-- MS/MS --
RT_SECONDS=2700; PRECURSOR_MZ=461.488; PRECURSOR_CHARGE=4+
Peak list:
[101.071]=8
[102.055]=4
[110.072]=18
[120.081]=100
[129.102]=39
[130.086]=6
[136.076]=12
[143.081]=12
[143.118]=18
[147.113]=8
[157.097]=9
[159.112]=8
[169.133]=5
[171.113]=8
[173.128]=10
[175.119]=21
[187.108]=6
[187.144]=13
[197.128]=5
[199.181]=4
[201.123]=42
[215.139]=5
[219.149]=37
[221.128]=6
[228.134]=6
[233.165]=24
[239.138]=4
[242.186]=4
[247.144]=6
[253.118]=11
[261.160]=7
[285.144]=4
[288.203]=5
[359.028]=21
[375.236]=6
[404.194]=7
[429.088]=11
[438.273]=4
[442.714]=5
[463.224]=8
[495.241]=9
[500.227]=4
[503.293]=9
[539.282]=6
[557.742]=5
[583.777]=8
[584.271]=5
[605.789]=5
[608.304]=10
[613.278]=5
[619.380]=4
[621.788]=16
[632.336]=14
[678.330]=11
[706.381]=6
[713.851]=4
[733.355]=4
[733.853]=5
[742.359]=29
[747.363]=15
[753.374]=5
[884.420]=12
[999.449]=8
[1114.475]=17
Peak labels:
y1	175.12
y2	288.20
y3	375.24
y4	503.29
y5	632.34
y6	747.36
y7	884.42
y7^2+	442.71
y8	999.45
y8^2+	500.23
y9	1114.48
y9^2+	557.74
y10^2+	621.79
y11^2+	678.33
y12^2+	713.85
y13^2+	742.36
y13^3+	495.24
b2	261.16
y10-NH3^2+	613.28
y13-H2O^2+	733.36
y13-NH3^2+	733.85
a2	233.17
int(VG-CO)	129.10
int(VG)	157.10
int(SI-CO)	173.13
int(SI)	201.12
int(FV-CO)	219.15
int(VGA)	228.13
int(LK)	242.19
int(FV)	247.14
imm(Q)	101.07
imm(E)	102.06
imm(H)	110.07
imm(F)	120.08
First choice: LFVGALKDDHDEQSIR, probability 99%
PTMs: none
Matched intensity: 69%
Stretches of unproven order: L1-F2

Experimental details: The sample was sourced from Drosophila melanogaster. Enzymatic digestion was performed using trypsin. The peptide ions were fragmented by HCD; the mass spectrometer was Q Exactive.